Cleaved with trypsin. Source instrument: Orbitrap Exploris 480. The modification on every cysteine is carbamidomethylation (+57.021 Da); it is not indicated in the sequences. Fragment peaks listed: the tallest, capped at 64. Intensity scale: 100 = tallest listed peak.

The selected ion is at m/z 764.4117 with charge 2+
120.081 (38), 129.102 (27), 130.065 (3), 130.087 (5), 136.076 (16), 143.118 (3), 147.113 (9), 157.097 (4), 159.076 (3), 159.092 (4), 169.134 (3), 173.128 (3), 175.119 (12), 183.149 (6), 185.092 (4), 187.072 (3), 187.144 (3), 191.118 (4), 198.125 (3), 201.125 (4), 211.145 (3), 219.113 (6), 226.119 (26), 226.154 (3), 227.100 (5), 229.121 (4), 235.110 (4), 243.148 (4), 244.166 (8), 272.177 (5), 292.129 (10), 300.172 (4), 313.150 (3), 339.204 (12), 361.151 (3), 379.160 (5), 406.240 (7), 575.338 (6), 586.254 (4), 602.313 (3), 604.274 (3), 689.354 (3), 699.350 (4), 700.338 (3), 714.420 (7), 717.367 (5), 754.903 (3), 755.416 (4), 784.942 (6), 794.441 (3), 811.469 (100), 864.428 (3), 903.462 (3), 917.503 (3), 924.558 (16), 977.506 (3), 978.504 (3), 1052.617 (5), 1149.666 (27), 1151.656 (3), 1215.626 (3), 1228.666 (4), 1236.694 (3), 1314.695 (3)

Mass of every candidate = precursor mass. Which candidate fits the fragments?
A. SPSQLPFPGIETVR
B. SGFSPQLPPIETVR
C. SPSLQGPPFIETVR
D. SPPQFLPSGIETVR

B, SGFSPQLPPIETVR.

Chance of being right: 0.99
Ion assignments: 120.081 = F immonium, 157.097 = internal SP-CO, 173.128 = internal TV-CO, 175.119 = y1, 183.149 = internal LP-CO, 185.092 = internal SP, 198.125 = internal PQ-CO, 201.125 = internal TV, 211.145 = internal LP, 226.119 = internal PQ, 235.110 = internal FS, 292.129 = b3, 313.150 = internal SPQ, 339.204 = internal PQL, 361.151 = b4-H2O, 379.160 = b4, 406.240 = y7 2+, 575.338 = y10 2+, 586.254 = b6-H2O, 604.274 = b6, 699.350 = b7-H2O, 700.338 = b7-NH3, 714.420 = y6, 717.367 = b7, 755.416 = parent-H2O 2+, 794.441 = y7-NH3, 811.469 = y7, 924.558 = y8, 1052.617 = y9, 1149.666 = y10, 1236.694 = y11